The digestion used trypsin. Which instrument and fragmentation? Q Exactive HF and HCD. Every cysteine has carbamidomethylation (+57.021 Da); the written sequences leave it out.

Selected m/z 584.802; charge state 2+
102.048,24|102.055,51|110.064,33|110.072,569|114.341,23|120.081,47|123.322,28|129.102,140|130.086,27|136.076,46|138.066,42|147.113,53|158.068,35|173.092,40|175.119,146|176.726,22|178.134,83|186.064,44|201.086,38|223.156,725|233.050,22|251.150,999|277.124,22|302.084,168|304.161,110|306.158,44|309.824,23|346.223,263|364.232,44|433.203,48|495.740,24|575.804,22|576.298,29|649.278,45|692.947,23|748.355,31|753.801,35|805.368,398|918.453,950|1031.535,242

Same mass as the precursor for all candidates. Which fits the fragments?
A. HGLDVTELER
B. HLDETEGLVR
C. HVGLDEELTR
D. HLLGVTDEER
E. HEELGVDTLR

The peptide is HLLGVTDEER (D). Ion types: b and y; matched: 3 for A, 4 for B, 2 for C, 9 for D and 2 for E.

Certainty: 0.99
Peak labels: 175.119 = y1, 304.161 = y2, 433.203 = y3, 649.278 = y5, 805.368 = y7, 918.453 = y8, 1031.535 = y9, 251.150 = b2, 364.232 = b3, 346.223 = b3-H2O, 223.156 = a2, 102.055 = Imm-E, 110.072 = Imm-H